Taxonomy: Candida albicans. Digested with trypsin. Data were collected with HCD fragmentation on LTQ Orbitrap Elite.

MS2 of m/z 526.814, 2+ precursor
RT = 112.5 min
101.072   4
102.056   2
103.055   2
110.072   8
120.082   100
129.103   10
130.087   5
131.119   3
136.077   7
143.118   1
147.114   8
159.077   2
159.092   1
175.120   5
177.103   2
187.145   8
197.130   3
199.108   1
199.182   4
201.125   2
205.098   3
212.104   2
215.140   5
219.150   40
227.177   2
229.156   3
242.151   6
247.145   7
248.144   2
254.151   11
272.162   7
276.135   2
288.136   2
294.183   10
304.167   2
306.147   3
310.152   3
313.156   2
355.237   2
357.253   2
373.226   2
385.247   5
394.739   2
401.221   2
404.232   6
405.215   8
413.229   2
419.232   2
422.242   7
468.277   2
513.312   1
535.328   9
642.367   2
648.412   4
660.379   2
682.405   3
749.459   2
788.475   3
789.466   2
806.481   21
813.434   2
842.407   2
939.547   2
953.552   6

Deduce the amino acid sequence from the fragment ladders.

Since the precursor at m/z 526.814 has charge 2+, its neutral mass is 1051.613 Da.

Reading the y ions from the C-terminus, with water plus a proton (19.018) as the start:
y1 147.114: +128.096 = K
y2 294.183: +147.069 = F
y3 422.242: +128.059 = Q
y4 535.328: +113.086 = L/I
y5 648.412: +113.084 = L/I
y6 749.459: +101.047 = T
y7 806.481: +57.022 = G
y8 953.552: +147.071 = F
Difference between MH+ and the last y ion: 99.07 = V

The b series is read from the N-terminus and starts from a proton (1.007):
b2 247.145: +246.138 = perhaps F + V (order unknown)
b3 304.167: +57.022 = G
b4 405.215: +101.048 = T

Match = VFGTLLQFK, mass (calc.) = 1051.607 Da. Telling L from I takes more than these masses.

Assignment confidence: confident, 99%
Fragment assignments: 101.072 [imm Q], 120.082 [imm F], 129.103 [y1-H2O], 130.087 [y1-NH3], 147.114 [y1], 159.077 [int(GT)], 177.103 [int(FG-CO)], 187.145 [int(TL-CO)], 197.130 [int(TL-H2O)], 199.182 [int(LL-CO)], 205.098 [int(FG)], 215.140 [int(TL)], 219.150 [a2], 227.177 [int(LL)], 242.151 [int(LQ)], 247.145 [b2], 254.151 [int(GTL-H2O)], 272.162 [int(GTL)], 276.135 [int(QF)], 288.136 [int(FGT-H2O)], 294.183 [y2], 304.167 [b3], 306.147 [int(FGT)], 355.237 [int(LLQ)], 385.247 [int(GTLL)], 394.739 [y7-H2O 2+], 404.232 [y3-H2O], 405.215 [b4], 419.232 [int(FGTL)], 422.242 [y3], 468.277 [y8-H2O 2+], 535.328 [y4], 648.412 [y5], 749.459 [y6], 788.475 [y7-H2O], 806.481 [y7], 953.552 [y8]